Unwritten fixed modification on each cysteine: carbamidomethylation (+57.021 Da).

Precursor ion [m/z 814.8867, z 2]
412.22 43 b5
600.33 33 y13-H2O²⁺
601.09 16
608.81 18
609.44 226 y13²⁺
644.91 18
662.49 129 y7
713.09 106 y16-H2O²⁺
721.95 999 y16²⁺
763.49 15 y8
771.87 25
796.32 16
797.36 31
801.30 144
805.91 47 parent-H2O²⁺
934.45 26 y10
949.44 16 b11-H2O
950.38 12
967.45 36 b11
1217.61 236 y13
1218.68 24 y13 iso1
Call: GEPGAPGENGTPGQAGAR[Label:13C(6)] (90%)
PTMs: a heavy SILAC label on R18 | Calculated monoisotopic mass: 1627.7646 Da | Precursor mass error: -3.5 ppm | Intensity explained: 87% | Cleavages seen: 5 of 17 | Protein: Collagen alpha-2(I) chain (Col1a2, Q01149) | Species: Mus musculus

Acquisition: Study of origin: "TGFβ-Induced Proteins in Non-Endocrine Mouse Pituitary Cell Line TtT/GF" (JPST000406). The biological source of the sample is Mus musculus. Conditions of this sample: strain: TtT/GF; material: cultured cells; silac mix: vehicle (light) and TGFβ (heavy); fraction: fraction 3. The protease here was trypsin. Tandem mass spectra were obtained on LTQ Orbitrap. Fragment masses are of low resolution, good to about 0.5 m/z.